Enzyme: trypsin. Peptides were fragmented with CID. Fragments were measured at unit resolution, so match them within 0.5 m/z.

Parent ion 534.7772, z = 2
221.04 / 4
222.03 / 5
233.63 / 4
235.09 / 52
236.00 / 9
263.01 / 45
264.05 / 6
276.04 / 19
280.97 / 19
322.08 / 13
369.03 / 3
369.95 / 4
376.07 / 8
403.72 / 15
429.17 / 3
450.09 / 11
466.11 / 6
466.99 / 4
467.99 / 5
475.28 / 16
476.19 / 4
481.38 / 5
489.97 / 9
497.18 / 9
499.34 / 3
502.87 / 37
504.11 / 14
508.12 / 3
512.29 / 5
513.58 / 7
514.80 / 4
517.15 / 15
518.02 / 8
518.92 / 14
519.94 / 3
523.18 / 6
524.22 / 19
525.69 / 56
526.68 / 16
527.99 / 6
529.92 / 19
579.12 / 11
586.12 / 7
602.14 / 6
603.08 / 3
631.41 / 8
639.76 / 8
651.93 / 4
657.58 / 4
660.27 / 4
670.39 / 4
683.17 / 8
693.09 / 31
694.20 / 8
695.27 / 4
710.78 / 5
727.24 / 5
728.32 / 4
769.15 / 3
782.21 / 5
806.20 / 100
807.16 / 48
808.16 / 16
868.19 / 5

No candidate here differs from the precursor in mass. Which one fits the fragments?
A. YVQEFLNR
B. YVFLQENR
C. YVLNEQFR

C

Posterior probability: 90%
Annotation:
* 806.20 = y(6)
* 525.69 = precursor-H2O++
* 235.09 = a(2)
* 807.16 = y(6) isotope
* 263.01 = b(2)
* 693.09 = y(5)
* 280.97 = y(4)-H2O++
* 403.72 = y(6)++
* 322.08 = y(2)
* 579.12 = y(4)
* 450.09 = y(3)
* 489.97 = b(4)
* 694.20 = y(5) isotope
* 376.07 = b(3)
* 602.14 = b(5)-NH3